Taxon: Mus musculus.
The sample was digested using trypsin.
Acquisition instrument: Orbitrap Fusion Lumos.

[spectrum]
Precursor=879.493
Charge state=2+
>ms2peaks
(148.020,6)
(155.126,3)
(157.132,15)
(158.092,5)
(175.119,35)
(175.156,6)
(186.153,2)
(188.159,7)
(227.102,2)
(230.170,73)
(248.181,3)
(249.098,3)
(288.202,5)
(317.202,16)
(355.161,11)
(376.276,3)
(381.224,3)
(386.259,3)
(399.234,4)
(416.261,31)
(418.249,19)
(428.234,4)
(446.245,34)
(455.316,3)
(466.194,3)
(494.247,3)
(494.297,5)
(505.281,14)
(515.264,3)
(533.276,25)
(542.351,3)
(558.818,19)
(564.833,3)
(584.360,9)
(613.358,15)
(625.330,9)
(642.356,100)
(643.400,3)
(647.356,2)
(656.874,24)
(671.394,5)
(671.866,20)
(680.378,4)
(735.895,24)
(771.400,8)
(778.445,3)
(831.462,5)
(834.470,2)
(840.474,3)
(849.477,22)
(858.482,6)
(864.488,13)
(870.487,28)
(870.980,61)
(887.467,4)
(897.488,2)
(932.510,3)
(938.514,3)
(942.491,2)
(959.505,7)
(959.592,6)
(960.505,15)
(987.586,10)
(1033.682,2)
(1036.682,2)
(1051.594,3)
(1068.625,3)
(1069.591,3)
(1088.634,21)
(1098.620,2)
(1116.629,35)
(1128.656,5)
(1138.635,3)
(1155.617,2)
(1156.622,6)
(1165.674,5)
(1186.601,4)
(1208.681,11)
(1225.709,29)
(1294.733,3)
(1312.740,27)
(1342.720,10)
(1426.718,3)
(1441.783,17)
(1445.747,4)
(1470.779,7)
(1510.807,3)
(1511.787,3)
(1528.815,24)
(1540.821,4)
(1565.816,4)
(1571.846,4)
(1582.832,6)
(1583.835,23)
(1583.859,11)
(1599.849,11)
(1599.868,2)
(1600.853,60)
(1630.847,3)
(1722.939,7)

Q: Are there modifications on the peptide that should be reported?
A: Yes, report a TMT 6/10/11-plex tag on the N-terminus and a TMT 6/10/11-plex tag on K5.

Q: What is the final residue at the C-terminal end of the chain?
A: Arginine (R)

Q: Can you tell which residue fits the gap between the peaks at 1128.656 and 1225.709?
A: Between the peaks lies a gap of 97.053, matching proline (P), for which the residue mass is 97.053.

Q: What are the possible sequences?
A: (+229.16)-SESPK(+229.16)EPEQLR
Match probability: 99%

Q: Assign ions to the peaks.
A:
- 642.356: y5
- 230.170: tag ion
- 870.980: parent-NH3^2
- 175.119: y1
- 1116.629: b6
- 446.245: b2
- 416.261: y3
- 1225.709: y8
- 870.487: parent-H2O^2
- 1312.740: y9
- 533.276: b3
- 656.874: y9^2
- 735.895: b9^2
- 1088.634: a6
- 671.866: b8^2
- 418.249: a2
- 558.818: b6^2
- 1441.783: y10
- 317.202: b1
- 613.358: y8^2
- 505.281: a3
- 355.161: internal PEQ
- 1208.681: y8-NH3
- 1583.859: b10
- 987.586: b5
- 1342.720: b8
- 584.360: internal PK(+229.16)E
- 625.330: y5-NH3
- 771.400: y6
- 1470.779: b9
- 959.592: a5
- 1128.656: y7
- 671.394: internal ESPK(+229.16)
- 494.297: b5^2
- 158.092: y1-NH3
- 288.202: y2
- 428.234: b2-H2O
- 399.234: y3-NH3
- 515.264: b3-H2O
- 938.514: internal PK(+229.16)EPEQ
- 455.316: internal PK(+229.16)
- 564.833: y7^2
- 542.351: internal SPK(+229.16)
- 1294.733: y9-H2O
- 227.102: internal EP
- 1098.620: b6-H2O

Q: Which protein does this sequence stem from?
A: Heterogeneous nuclear ribonucleoprotein A1 (Hnrnpa1, P49312), residues 4 to 14.